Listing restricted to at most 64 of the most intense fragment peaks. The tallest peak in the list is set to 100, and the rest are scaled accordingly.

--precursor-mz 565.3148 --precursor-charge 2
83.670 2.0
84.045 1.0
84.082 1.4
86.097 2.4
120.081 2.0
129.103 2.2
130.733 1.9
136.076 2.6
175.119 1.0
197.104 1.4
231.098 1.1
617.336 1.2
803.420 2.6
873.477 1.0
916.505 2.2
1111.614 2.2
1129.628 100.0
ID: GRLWQVQSR (confidence 90%)
Mods: none
Monoisotopic mass: 1128.6152 Da
Precursor mass error: -0.2 ppm
Source protein: Serine/threonine-protein kinase Kist (UHMK1, Q8TAS1)
Organism: Homo sapiens
Measured neutral mass: 1128.615 Da
Fragment matches:
mz,ion
84.045,Q-NH3 immonium
86.097,L/I immonium
175.119,y1
197.104,b2-NH3
617.336,y5
803.420,y6
916.505,y7
1129.628,precursor

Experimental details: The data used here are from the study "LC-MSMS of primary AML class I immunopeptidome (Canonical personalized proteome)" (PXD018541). Taxonomy: Homo sapiens. Conditions of this sample: material: xenograft tumor from NSG mouse; clinical group: acute myeloid leukemia; extract: MHC class I peptides. Protease treatment was omitted before the peptides were measured. Spectrometer: Q Exactive HF.